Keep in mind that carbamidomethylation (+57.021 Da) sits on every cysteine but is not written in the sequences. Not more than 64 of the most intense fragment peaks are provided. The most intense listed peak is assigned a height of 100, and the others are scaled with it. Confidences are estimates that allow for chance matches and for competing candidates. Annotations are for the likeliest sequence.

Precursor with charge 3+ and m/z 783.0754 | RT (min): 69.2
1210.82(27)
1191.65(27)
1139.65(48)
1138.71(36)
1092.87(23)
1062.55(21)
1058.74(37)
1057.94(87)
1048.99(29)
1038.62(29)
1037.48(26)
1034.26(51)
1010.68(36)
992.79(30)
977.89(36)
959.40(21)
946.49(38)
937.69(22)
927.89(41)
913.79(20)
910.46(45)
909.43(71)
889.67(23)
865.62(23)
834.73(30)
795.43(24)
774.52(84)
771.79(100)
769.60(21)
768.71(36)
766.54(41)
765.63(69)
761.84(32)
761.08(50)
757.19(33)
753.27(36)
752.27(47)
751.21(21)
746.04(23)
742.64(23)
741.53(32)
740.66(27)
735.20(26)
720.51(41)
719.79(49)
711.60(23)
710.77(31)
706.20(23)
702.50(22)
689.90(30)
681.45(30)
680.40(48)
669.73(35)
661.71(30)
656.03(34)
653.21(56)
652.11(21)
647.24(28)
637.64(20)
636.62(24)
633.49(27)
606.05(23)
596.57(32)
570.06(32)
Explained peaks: y6 (680.40), y8 (909.43), y9 (1037.48), y12^2 (669.73), b6 (636.62), b10 (1010.68), b11 (1138.71), b11^2 (570.06), b13^2 (656.03), b16^2 (834.73), y8 iso1 (910.46)
Peptide: KPAILLSSSIQATQDNPYGESK (90%)
Theoretical neutral mass: 2346.2067 Da
Share of listed intensity explained: 18%
Neutral mass: 2346.204 Da

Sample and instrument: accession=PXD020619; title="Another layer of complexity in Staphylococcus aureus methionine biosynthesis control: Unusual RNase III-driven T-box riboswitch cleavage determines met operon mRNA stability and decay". Derived from Staphylococcus aureus subsp. aureus str. Newman. Experimental condition: strain: Newman; material: cells; medium: chemically defined medium without methionine; treatment: methionine addition after methionine deprivation; dose: 10 mM methionine; time: 240 min after methionine addition; method: Orbitrap Elite, label-free. Proteolytic enzyme: trypsin. The experiment used CID for fragmentation. Fragments were measured at unit resolution, so match them within 0.5 m/z.